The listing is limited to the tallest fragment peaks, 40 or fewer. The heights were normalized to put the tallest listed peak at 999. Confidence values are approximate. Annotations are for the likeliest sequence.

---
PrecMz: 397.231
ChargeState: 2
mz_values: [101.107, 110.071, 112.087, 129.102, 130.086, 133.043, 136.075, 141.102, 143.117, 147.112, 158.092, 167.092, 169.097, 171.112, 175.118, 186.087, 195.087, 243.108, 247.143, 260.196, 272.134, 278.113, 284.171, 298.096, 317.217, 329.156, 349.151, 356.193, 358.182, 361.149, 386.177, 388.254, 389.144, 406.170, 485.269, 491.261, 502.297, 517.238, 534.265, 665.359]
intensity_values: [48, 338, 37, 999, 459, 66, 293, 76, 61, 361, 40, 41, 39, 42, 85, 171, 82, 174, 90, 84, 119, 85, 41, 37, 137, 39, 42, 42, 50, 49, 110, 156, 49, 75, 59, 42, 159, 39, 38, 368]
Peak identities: 147.112 (y1) | 260.196 (y2) | 317.217 (y3) | 388.254 (y4) | 502.297 (y5) | 665.359 (y6) | 534.265 (b5) | 129.102 (y1-H2O) | 130.086 (y1-NH3) | 485.269 (y5-NH3) | 517.238 (b5-NH3) | 101.107 (a1) | 143.117 (internal GL-CO) | 158.092 (internal NA-CO) | 171.112 (internal GL) | 186.087 (internal NA) | 243.108 (internal NAG) | 278.113 (internal YN) | 349.151 (internal YNA) | 356.193 (internal NAGL) | 406.170 (internal YNAG) | 136.075 (immonium Y)
Shortlist: {"KYNAGLK": "99%"}
PTMs: none
Formula: C36H60N10O10
Explained intensity: 74%
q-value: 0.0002
Neutral mass: 792.447 Da
Residues the ladder does not order: none

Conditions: The sample is from Rattus norvegicus. Sample details: method: nanoLC-MS/MS, data-dependent acquisition, label-free. Digestion of the proteins employed trypsin.